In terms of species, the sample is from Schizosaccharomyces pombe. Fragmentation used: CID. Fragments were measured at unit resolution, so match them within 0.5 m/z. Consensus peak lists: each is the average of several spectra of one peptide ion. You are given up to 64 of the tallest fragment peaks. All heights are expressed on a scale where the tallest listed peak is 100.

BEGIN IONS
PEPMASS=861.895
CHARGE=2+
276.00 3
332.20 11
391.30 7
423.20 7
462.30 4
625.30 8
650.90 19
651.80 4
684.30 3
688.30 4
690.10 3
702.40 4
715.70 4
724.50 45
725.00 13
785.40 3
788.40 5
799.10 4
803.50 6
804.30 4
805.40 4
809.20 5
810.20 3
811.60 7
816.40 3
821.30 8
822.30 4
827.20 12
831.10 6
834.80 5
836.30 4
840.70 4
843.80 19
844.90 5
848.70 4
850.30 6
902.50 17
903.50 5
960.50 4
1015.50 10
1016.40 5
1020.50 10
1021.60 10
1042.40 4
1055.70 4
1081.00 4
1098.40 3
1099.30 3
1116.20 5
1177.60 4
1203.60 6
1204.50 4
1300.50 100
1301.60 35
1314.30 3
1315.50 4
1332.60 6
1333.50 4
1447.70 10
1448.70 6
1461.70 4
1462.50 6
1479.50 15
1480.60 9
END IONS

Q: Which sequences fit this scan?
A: {"DC(cam)FPSTLNYYAFPK": 0.99}

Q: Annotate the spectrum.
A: y3+ +FPK at 391.30, y4+ +A at 462.30, y5+ +Y at 625.30, y6+ +Y at 788.40, y7+ +N at 902.50, y8+ +L at 1015.50, y10+ +ST at 1203.60, y11+ +P at 1300.50, y11++ at 650.90, y12+ +F at 1447.70, y12++ at 724.50, b2+ +DC(cam) at 276.00, b3+ +F at 423.20, b7+ at 821.30, b9+ +NY at 1098.40, b11+ +YA at 1332.60, b12+ +F at 1479.50, b6-H2O+ at 690.10, b11-NH3+ at 1315.50, b12-H2O+ at 1461.70, b12-NH3+ at 1462.50, b7+ isotope at 822.30, y7+ isotope at 903.50, y8+ isotope at 1016.40, y10+ isotope at 1204.50, y11+ isotope at 1301.60, b11+ isotope at 1333.50, y12+ isotope at 1448.70, b12+ isotope at 1480.60

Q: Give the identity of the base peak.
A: The ion at m/z 1300.50 is y11+, corresponding to the last 11 residues (PSTLNYYAFPK), charge 1+.

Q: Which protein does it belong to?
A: Methionine aminopeptidase 1 (fma1, O59730), residues 167 to 180.